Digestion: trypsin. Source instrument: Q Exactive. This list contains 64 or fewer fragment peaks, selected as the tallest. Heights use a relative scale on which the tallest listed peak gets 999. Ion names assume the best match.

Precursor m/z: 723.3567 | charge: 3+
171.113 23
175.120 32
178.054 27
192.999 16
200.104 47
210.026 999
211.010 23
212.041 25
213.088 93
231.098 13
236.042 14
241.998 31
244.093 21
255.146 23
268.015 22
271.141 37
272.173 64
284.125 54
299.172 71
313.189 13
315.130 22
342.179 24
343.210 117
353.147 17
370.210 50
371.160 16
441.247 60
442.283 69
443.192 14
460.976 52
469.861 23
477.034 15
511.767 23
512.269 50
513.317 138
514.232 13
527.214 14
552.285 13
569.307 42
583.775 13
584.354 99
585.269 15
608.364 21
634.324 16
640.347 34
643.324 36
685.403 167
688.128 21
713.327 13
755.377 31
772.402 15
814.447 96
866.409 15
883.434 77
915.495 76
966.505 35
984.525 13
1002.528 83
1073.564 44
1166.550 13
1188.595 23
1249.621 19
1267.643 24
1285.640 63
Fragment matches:
175.120 → y1 +R
272.173 → y2 +P
343.210 → y3 +A
442.283 → y4 +V
513.317 → y5 +A
584.354 → y6 +A
685.403 → y7 +T
814.447 → y8 +E
915.495 → y9 +T
1002.528 → y10 +S
1073.564 → y11 +A
1188.595 → y12 +D
1285.640 → y13 +P
643.324 → y13²⁺
171.113 → b2 +VA
299.172 → b3 +Q
370.210 → b4 +A
441.247 → b5 +A
569.307 → b6 +Q
640.347 → b7 +A
755.377 → b8 +D
883.434 → b9 +Q
1166.550 → b12 +PDA
255.146 → y2-NH3
984.525 → y10-H2O
1267.643 → y13-H2O
634.324 → y13-H2O²⁺
552.285 → b6-NH3
866.409 → b9-NH3
200.104 → AQ internal
213.088 → PD internal
231.098 → TE internal
244.093 → DQ internal
271.141 → AQA internal
284.125 → PDA internal
313.189 → AAVA internal
315.130 → QAD internal
342.179 → AQAA internal
371.160 → PDAS internal
443.192 → QADQ internal
Sequence: VAQAAQADQPDASTETAAVAPR
How sure: almost certain
PTMs: none
Formula: C89H146N28O35
Theoretical neutral mass: 2167.0505 Da
Mass error: -1.0 ppm
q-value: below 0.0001
Precursor neutral mass: 2167.048 Da
Stretches of unproven order: V1-A2